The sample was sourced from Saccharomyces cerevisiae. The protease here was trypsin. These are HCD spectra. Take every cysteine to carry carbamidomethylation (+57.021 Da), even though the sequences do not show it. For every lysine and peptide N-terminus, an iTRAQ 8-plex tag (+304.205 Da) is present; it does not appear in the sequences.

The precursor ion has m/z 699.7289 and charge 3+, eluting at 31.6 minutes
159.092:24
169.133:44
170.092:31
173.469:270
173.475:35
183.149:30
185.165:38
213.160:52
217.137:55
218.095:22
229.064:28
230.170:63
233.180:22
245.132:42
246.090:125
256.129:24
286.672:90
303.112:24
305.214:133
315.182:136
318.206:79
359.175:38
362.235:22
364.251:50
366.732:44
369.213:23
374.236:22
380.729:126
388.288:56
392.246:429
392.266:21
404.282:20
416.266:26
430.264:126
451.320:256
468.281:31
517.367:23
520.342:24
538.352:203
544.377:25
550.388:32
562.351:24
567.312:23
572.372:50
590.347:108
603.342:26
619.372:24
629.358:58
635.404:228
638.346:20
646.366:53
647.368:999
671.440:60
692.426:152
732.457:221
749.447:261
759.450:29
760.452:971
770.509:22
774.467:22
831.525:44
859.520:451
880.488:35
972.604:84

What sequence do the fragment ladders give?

The 3+ precursor at m/z 699.7289 corresponds to a neutral mass of 2096.165 Da.

Start at 19.018 (water plus a proton) and follow the y series from the C-terminus:
y1 451.320: +432.302 = K(+304.21)
y2 538.352: +87.032 = S
y3 635.404: +97.052 = P
y4 692.426: +57.022 = G
y5 749.447: +57.021 = G
y6 880.488: +131.041 = M
Whole peptide (MH+) minus the last y ion: 1216.68 = a gap of unknown composition

b series | from N-terminus | start H+ (1.007):
b1 392.246: +391.239 = S with the terminal +304.21
b3 590.347: +198.101 = possibly P + T
b4 647.368: +57.021 = G
b5 760.452: +113.084 = L/I
b6 859.520: +99.068 = V
b7 972.604: +113.084 = L/I

Across the two ladders, b 972.604 to the complement of y 880.488: 245.09 = possibly M + N

Partial sequence: S[198.101]GLVL[245.09]MGGPSK. Mass does not tell L from I, so L stands for either.

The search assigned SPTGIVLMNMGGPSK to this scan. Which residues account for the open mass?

198.101: PT, 198.100 by calculation
245.09: MN, 245.083 by calculation
Its calculated mass is 2096.158 Da, and the precursor gives 2096.165.

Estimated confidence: 99%
Fragment ions:
451.320 → y1 +K
538.352 → y2 +S
635.404 → y3 +P
318.206 → y3++
692.426 → y4 +G
749.447 → y5 +G
880.488 → y6 +M
392.246 → b1 +S
590.347 → b3 +PT
647.368 → b4 +G
760.452 → b5 +I
859.520 → b6 +V
972.604 → b7 +L
520.342 → y2-H2O
629.358 → b4-H2O
364.251 → a1
562.351 → a3
619.372 → a4
732.457 → a5
831.525 → a6
185.165 → internal-IV-CO
213.160 → internal-IV
217.137 → internal-LM-CO
218.095 → internal-MN-CO
245.132 → internal-LM
246.090 → internal-MN
256.129 → internal-PTG
303.112 → internal-NMG
359.175 → internal-LMN
369.213 → internal-PTGI
468.281 → internal-PTGIV
305.214 → cleaved tag